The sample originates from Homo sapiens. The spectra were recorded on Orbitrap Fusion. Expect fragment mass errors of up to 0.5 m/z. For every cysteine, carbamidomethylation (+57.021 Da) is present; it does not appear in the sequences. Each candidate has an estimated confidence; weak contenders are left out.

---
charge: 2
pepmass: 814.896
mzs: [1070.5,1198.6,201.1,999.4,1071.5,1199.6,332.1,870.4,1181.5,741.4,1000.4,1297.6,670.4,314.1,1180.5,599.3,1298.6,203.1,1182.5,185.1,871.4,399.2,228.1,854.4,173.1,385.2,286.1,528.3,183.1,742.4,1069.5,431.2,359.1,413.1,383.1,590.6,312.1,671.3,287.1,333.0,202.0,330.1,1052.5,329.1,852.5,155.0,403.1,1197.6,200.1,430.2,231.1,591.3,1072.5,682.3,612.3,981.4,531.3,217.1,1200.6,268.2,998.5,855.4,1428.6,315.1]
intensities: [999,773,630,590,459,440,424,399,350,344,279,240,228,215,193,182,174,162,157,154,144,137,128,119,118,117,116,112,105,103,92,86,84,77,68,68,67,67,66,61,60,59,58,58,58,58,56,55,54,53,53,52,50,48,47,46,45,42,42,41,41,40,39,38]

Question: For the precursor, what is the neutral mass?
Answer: By the relation M = (m/z − 1.00728) × 2, M is 1627.777 Da.

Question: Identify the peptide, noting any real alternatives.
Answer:
* EAMVQAEEAAAEITR(+10) (confidence 99%)

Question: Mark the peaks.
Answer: 185.1 [y1], 286.1 [y2], 399.2 [y3], 528.3 [y4], 599.3 [y5], 670.4 [y6], 741.4 [y7], 870.4 [y8], 999.4 [y9], 1070.5 [y10], 1198.6 [y11], 1297.6 [y12], 1428.6 [y13], 201.1 [b2], 332.1 [b3], 431.2 [b4], 268.2 [y2-H2O], 852.5 [y8-H2O], 981.4 [y9-H2O], 1052.5 [y10-H2O], 1180.5 [y11-H2O], 1181.5 [y11-NH3], 183.1 [b2-H2O], 314.1 [b3-H2O], 413.1 [b4-H2O], 612.3 [b6-H2O], 173.1 [a2], 403.1 [a4], 531.3 [a5], 671.3 [y6 isotope], 742.4 [y7 isotope], 1000.4 [y9 isotope], 1071.5 [y10 isotope], 1182.5 [y11-NH3 isotope], 1199.6 [y11 isotope], 1298.6 [y12 isotope]